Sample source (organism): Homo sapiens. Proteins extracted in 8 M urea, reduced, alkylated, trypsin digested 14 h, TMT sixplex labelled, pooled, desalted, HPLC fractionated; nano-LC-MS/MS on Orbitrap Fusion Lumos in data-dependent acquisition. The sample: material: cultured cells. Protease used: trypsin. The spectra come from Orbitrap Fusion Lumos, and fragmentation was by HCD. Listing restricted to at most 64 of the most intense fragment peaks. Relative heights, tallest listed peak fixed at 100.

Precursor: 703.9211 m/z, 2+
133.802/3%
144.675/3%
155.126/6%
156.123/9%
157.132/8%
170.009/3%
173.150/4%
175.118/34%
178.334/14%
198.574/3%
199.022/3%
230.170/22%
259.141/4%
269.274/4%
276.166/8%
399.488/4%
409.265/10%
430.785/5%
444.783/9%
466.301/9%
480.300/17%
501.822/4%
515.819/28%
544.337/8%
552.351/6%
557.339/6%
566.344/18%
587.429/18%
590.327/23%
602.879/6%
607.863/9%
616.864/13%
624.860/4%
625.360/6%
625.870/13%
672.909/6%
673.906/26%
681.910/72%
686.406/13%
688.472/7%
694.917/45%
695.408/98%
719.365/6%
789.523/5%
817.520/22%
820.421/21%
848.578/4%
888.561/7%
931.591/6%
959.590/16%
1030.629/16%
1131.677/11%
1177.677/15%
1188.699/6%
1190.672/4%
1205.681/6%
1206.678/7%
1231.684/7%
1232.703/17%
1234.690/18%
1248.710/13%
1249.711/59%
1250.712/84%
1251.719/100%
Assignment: [TMT6plex]-K[TMT6plex]TEAAATTR
Certainty: 99%
Protein's organism: Homo sapiens | Observed mass: 1405.828 Da | Order taken from the database: none
Assigned peaks: 175.118 y1, 276.166 y2, 590.327 y6, 719.365 y7, 820.421 y8, 587.429 b1, 688.472 b2, 817.520 b3, 888.561 b4, 444.783 b4^2+, 959.590 b5, 480.300 b5^2+, 1030.629 b6, 515.819 b6^2+, 1131.677 b7, 566.344 b7^2+, 1232.703 b8, 616.864 b8^2+, 259.141 y2-NH3, 557.339 b7-H2O^2+, 607.863 b8-H2O^2+, 789.523 a3, 931.591 a5, 694.917 prec-H2O^2+, 695.408 prec-NH3^2+, 230.170 cleaved tag